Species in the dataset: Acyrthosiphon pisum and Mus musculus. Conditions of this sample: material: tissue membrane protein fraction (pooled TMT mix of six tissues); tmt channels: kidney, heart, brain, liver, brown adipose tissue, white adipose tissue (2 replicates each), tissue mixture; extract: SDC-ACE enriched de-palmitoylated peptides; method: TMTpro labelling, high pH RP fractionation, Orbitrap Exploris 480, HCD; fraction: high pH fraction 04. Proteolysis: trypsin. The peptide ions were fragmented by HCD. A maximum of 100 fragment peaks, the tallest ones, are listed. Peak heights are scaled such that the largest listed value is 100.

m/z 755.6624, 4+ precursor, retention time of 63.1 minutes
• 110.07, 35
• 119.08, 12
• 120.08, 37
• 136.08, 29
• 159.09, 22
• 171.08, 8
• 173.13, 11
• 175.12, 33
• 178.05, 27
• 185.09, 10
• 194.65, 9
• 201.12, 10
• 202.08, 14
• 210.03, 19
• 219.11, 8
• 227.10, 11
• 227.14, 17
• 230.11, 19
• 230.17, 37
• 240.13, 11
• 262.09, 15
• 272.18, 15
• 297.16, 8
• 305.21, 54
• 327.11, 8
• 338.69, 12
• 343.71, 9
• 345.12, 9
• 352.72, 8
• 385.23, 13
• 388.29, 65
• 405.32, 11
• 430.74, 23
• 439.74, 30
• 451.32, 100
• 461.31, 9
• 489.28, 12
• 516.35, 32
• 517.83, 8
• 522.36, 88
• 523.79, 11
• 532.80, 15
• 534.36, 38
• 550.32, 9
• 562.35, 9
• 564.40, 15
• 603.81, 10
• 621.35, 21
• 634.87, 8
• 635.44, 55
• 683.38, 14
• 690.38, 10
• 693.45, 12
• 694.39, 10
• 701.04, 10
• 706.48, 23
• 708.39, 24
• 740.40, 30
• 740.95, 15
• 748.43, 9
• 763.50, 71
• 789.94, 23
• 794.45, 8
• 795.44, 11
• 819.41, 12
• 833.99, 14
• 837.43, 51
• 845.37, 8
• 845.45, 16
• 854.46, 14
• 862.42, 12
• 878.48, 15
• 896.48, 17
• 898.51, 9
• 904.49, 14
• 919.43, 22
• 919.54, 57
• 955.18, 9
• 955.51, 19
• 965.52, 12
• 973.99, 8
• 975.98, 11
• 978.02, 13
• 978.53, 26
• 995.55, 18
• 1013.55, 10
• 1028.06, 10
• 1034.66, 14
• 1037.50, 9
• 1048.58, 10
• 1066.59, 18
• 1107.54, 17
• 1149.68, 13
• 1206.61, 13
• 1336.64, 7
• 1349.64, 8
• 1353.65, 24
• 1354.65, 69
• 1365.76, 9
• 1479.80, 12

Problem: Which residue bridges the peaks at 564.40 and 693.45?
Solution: Gap: 129.05 | Match: glutamate (E) | Residue mass: 129.04

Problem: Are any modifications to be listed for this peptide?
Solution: Yes, record a TMTpro tag on K7, carbamidomethylation on C9, a TMTpro tag on K12 and a TMTpro tag on K18.

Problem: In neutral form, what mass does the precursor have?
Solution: Using (m/z − 1.00728) × 4, the mass is 3018.620 Da.

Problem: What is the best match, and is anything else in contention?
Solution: GTSASEK(tmtpro)VC(cam)EWK(tmtpro)EPEELK(tmtpro) (very high)

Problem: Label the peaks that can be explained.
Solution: 159.09 Imm-W, 305.21 cleaved tag, 451.32 y1, 523.79 b8-H2O(2+), 532.80 b8(2+), 564.40 y2, 603.81 b9-H2O(2+), 693.45 y3, 694.39 y15(4+), 701.04 b13(3+), 740.95 y7(2+), 748.43 internal-EWK(tmtpro), 819.41 b16(3+), 833.99 y8(2+), 898.51 y9(2+), 919.54 y5, 965.52 b7, 978.02 b12-NH3(2+), 978.53 y10(2+), 1028.06 y11(2+), 1048.58 y6, 1206.61 b9-H2O, 1336.64 b10-NH3, 1353.65 b10